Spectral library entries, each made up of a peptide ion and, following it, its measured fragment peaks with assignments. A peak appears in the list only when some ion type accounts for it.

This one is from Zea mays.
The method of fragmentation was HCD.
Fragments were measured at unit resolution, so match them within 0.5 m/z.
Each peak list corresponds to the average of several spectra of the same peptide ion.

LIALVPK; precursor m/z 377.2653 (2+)
147.14 16 y(1)+
199.25 51 a(2)+
209.17 3 b(2)-H2O+
226.18 19 y(2)-H2O+
244.19 100 y(2)+
298.22 10 b(3)+
343.20 8 y(3)+
527.45 13 y(5)+
528.40 2 y(5)+ isotope
640.51 2 y(6)+
Match probability: 0.99

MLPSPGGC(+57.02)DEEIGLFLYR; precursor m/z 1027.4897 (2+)
175.19 8 y(1)+
227.23 2 b(2)-H2O+
228.26 3 b(2)-NH3+
338.26 6 y(2)+
598.42 13 y(4)+
599.45 4 y(4)+ isotope
711.50 4 y(5)+
768.53 25 y(6)+
804.59 4 y(14)-H2O++
813.68 100 y(14)++
1010.68 10 y(8)+
1121.68 2 y(9)-H2O+
1139.69 16 y(9)+
1140.69 7 y(9)+ isotope
1254.70 8 y(10)+
1471.76 8 y(12)+
1472.79 4 y(12)+ isotope
1528.81 11 y(13)+
1529.81 6 y(13)+ isotope
1625.85 17 y(14)+
1626.87 11 y(14)+ isotope
1809.88 5 y(16)+
1810.86 4 y(16)+ isotope
Match probability: 0.99

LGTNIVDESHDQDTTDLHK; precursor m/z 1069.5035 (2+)
129.15 30 y(1)-H2O+
266.06 27 y(2)-H2O+
284.13 65 y(2)+
358.22 21 a(4)+
368.05 27 b(4)-H2O+
386.14 59 b(4)+
397.18 40 y(3)+
482.15 21 b(5)-NH3+
499.17 27 b(5)+
696.32 20 b(7)-NH3+ or y(6)-H2O+
713.37 26 b(7)+
714.37 43 y(6)+
820.39 22 y(14)++
940.40 24 y(8)-NH3+
957.43 24 y(8)+
1060.71 100 p-H2O++
1072.46 20 y(9)+
1209.56 21 y(10)+
1296.58 25 y(11)+
1297.56 23 y(11)+ isotope
1425.71 32 y(12)+
1426.67 20 y(12)+ isotope
1540.69 21 y(13)+
1639.77 18 y(14)+
Match probability: 0.99

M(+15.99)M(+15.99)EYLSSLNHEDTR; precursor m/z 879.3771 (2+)
120.14 5 a(1)+
276.09 100 y(2)+
424.05 29 b(3)+
520.17 14 y(4)+
657.28 22 y(5)+
771.30 31 y(6)+
884.36 19 y(7)+
971.40 31 y(8)+
972.32 14 y(8)+ isotope
1058.44 92 y(9)+
1171.50 59 y(10)+
1172.46 25 y(10)+ isotope
1334.59 30 y(11)+
1445.62 4 y(12)-H2O+
1463.64 17 y(12)+
1464.66 9 y(12)+ isotope
Match probability: 0.99